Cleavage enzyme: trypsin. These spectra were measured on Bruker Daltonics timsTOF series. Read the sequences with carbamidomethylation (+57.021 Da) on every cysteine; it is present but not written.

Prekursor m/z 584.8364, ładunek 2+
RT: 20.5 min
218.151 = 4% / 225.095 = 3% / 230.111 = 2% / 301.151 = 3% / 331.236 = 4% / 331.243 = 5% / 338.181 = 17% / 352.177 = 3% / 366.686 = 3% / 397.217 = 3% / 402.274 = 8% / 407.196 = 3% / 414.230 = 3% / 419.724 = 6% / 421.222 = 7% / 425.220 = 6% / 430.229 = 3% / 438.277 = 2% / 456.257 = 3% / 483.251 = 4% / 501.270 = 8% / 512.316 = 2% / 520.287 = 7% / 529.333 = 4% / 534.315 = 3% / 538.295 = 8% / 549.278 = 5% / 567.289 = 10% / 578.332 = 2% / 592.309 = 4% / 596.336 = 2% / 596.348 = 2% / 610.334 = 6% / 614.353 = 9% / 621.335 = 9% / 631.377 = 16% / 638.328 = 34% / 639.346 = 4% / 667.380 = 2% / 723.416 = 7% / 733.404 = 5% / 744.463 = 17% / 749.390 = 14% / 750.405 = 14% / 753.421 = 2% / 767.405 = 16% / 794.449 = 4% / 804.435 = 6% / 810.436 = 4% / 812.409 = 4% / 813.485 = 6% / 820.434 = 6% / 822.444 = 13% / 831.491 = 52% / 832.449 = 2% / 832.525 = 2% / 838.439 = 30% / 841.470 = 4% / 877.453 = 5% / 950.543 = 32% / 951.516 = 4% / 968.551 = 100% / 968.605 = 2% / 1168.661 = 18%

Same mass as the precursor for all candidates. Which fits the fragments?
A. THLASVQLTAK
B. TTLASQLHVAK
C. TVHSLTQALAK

C fits best. Matched b and y ions per candidate: 3 for A, 3 for B and 16 for C.

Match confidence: 99%
Assignments: {"968.551": "y9+", "831.491": "y8+", "950.543": "y9-H2O+", "838.439": "b8+", "1168.661": "precursor+", "338.181": "b3+", "744.463": "y7+", "631.377": "y6+", "767.405": "b7+", "749.390": "b7-H2O+", "614.353": "y6-NH3+", "621.335": "b6-H2O+", "402.274": "y4+", "538.295": "b5+", "520.287": "b5-H2O+", "813.485": "y8-H2O+", "419.724": "b8++", "820.434": "b8-H2O+", "425.220": "b4+", "951.516": "b9+", "218.151": "y2+", "331.236": "y3+", "639.346": "b6+", "397.217": "a4+", "407.196": "b4-H2O+", "534.315": "y10++", "430.229": "int. SLTQ", "301.151": "int. TQA"}